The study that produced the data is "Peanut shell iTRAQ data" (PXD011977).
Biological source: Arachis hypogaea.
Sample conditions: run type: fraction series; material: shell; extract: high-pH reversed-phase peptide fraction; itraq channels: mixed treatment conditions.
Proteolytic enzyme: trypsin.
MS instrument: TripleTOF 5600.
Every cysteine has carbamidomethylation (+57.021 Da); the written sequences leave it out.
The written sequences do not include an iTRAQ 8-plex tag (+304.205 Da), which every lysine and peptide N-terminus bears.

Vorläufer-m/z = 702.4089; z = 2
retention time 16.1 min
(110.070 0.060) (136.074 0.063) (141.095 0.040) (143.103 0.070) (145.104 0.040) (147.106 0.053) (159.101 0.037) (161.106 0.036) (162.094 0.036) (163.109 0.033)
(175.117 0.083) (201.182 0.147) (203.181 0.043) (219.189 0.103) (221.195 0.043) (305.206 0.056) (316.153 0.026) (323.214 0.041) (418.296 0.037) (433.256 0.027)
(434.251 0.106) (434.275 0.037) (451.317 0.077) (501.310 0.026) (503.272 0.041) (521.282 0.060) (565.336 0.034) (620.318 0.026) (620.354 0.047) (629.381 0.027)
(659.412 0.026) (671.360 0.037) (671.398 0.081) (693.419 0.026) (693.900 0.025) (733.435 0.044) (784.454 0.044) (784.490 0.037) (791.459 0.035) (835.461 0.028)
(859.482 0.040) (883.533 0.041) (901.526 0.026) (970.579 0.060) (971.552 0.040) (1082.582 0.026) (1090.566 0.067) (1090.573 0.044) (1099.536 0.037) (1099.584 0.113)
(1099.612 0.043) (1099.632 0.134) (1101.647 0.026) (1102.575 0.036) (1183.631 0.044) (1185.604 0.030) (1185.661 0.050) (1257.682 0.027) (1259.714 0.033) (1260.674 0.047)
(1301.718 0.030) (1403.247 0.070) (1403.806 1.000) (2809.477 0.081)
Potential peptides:
* ESVLPAAVSAR (strong, 85%)
* another sequence or form (very weak, 15%)
Modifications: only the fixed ones
Elemental formula: C54[13C]7H106N17[15N]O19
Calculated monoisotopic mass: 1402.8087 Da
Mass error: -3.9 ppm
Explained intensity: 40%
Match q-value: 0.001
Order not shown by the fragments: P5-A6, A7-A10
Labelled peaks: 175.117 y1, 784.454 y8, 883.533 y9, 970.579 y10, 434.251 b1, 521.282 b2, 620.354 b3, 733.435 b4, 901.526 b6, 316.153 y3-NH3, 433.256 y9-H2O++, 503.272 b2-H2O, 693.900 prec-NH3++, 1403.806 prec